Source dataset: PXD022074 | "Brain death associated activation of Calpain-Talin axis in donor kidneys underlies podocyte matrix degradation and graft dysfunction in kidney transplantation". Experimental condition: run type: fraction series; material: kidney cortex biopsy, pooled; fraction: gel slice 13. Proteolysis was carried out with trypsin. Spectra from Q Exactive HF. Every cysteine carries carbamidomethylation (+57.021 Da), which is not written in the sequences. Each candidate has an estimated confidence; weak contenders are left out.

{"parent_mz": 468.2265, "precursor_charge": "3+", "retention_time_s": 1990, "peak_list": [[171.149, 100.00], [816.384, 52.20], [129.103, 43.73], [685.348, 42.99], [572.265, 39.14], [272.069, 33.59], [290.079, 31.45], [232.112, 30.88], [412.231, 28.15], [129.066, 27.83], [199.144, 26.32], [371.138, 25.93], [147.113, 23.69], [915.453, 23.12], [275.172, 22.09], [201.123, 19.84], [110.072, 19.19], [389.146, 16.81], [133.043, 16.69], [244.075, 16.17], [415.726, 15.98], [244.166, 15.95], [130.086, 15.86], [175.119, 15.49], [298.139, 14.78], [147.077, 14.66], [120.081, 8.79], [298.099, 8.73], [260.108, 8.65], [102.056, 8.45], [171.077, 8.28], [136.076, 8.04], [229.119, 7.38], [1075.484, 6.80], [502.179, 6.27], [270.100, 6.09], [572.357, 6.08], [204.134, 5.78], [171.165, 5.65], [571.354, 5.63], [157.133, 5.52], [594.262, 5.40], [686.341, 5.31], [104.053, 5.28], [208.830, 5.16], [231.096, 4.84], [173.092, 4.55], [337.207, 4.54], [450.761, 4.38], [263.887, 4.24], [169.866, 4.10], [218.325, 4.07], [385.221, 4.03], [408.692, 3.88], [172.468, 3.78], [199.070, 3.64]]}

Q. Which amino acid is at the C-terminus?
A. Lysine, K.

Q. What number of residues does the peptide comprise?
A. Residue count: 12.

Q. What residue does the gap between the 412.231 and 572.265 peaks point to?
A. The residue matching the gap of 160.034 is cysteine (C) with carbamidomethylation, residue mass 160.031.

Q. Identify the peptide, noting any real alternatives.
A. VVECVMLCHGAK
Assignment confidence: 0.99
Runners-up: nothing close

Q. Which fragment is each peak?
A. 102.056 = immonium E, 104.053 = immonium M, 110.072 = immonium H, 129.066 = int. GA, 129.103 = y1-H2O, 130.086 = y1-NH3, 133.043 = immonium C(cam), 147.113 = y1, 171.149 = a2, 199.144 = b2, 201.123 = y2-NH3, 229.119 = int. VE, 232.112 = int. CV-CO, 260.108 = int. CV, 270.100 = int. CH-CO, 272.069 = int. EC-H2O, 275.172 = y3, 290.079 = int. EC, 298.099 = int. CH, 371.138 = int. VEC-H2O, 389.146 = int. VEC, 408.692 = y7++, 412.231 = y4, 572.265 = y5, 594.262 = y10-NH3++, 685.348 = y6, 816.384 = y7, 915.453 = y8, 1075.484 = y9

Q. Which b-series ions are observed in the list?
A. b2.

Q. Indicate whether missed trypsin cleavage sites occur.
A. The peptide contains none.

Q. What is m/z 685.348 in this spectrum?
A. The identity of the m/z 685.348 peak is y6: the last 6 residues (LCHGAK), charge 1+.

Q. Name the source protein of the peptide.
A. Long-chain-fatty-acid--CoA ligase 1 (ACSL1, P33121), residues 329 to 340.